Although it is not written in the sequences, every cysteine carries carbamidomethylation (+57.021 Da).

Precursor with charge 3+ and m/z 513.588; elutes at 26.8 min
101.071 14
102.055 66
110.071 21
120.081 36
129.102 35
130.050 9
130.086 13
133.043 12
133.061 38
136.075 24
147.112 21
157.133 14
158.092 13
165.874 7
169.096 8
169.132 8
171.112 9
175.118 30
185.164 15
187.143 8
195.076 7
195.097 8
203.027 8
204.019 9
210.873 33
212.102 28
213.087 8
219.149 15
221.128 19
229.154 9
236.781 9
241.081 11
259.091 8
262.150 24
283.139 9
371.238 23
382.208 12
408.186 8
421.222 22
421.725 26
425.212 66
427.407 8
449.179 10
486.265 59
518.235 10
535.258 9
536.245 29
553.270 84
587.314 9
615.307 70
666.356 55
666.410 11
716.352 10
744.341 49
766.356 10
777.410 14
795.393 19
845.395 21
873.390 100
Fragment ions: y1 +R 175.118, y2 +S 262.150, y3 +Y 425.212, y4 +Q 553.270, y5 +L 666.356, y6 +E 795.393, b3 +RTI 371.238, b4 +D 486.265, b5 +E 615.307, b7 +EE 873.390, y1-NH3 158.092, y3-NH3 408.186, y4-H2O 535.258, y4-NH3 536.245, y8-H2O++ 518.235, a5 587.314, a7 845.395, internal EE-H2O 241.081, internal EE 259.091, imm Q 101.071, imm E 102.055, imm Y 136.075
Peptide: RTIDEEELQYSR [0.99]
Calculated mass: 1537.7372 Da
Share of listed intensity explained: 56%
Cleavages seen: 9 of 11
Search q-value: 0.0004
Source protein: Uncharacterized protein LOC116287130 isoform X1 (LOC116287130, A0A6P8HAV6)
Position in protein: 622-633
Residues the ladder does not order: R1-I3

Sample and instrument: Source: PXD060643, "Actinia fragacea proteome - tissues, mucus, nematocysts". The biological source of the sample is Actinia fragacea. SDT lysis with sonication (tissues homogenised), FASP with trypsin digestion, C18 desalting; nano-LC-MS/MS on PepMap C18 column, Q Exactive HF, positive mode, data-dependent top-15 acquisition. Sample details: extract: SDT buffer protein extract, trypsin digest. Proteolysis was carried out with trypsin. Data acquired on Q Exactive HF.